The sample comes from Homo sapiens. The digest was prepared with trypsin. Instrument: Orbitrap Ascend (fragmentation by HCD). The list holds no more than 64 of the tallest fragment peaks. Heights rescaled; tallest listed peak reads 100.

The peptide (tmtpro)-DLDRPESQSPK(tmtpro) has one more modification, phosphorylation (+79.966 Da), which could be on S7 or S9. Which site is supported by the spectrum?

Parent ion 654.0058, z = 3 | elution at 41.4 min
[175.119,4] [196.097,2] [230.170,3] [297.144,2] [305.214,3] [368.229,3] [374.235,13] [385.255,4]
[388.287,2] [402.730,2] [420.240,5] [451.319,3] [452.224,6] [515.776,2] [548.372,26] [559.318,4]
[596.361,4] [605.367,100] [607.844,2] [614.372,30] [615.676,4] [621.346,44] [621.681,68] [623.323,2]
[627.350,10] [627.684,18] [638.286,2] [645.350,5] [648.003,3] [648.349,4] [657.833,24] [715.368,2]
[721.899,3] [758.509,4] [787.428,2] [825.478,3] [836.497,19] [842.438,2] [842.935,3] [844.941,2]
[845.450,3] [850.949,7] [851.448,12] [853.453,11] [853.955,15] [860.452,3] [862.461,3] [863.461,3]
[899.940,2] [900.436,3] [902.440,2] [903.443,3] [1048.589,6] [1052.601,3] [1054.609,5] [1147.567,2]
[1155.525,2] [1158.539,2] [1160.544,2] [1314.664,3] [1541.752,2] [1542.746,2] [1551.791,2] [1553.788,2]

The ion evidence from b8++ at 623.323 and y3 at 715.368 matches a modified S9 and not a modification on S7. Assigned site S9: (tmtpro)-DLDRPESQS(ph)PK(tmtpro).

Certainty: confident
Peak assignments:
y1	451.32
y2	548.37
y3	715.37
b1	420.24
b3	648.35
b4++	402.73
b6++	515.78
b8++	623.32
y8-H3PO4++	607.84
y10-H3PO4++	721.90
b4-NH3	787.43
b9-H3PO4	1314.66
b9-H3PO4++	657.83
parent-H3PO4+++	621.35
parent-H2O+++	648.00
whole tag	305.21
parent-H3PO4+++ iso1	621.68